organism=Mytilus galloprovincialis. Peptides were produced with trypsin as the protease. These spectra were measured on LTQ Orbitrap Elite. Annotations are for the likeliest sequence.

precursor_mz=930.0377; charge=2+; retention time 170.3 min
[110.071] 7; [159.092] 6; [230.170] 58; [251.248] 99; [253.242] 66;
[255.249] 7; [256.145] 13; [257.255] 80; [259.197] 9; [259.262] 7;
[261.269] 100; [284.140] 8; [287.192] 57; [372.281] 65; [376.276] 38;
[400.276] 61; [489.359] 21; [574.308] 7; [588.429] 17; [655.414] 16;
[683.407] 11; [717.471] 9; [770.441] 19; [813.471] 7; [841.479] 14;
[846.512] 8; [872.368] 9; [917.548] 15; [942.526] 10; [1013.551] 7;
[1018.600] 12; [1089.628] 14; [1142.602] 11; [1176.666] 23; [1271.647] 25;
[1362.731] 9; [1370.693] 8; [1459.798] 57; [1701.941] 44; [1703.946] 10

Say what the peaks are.
* 372.281 = a2
* 400.276 = b2
* 230.170 = tag ion
* 1459.798 = y11
* 287.192 = b1
* 376.276 = y1
* 1271.647 = b10
* 1176.666 = y9
* 489.359 = y2
* 770.441 = b5
* 588.429 = y3
* 655.414 = a4
* 917.548 = y6
* 1089.628 = y8
* 841.479 = b6
* 256.145 = internal PW-CO
* 1018.600 = y7
* 1142.602 = b9
* 683.407 = b4
* 942.526 = b7
* 717.471 = y4
* 259.197 = a1
* 846.512 = y5
* 284.140 = internal PW
* 1013.551 = b8
* 159.092 = imm. W

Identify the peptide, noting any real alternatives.
[+229.1629]-GLPWSATAEEVLK[+229.1629]
Conf.: almost certain, 99%
Could also be: none in contention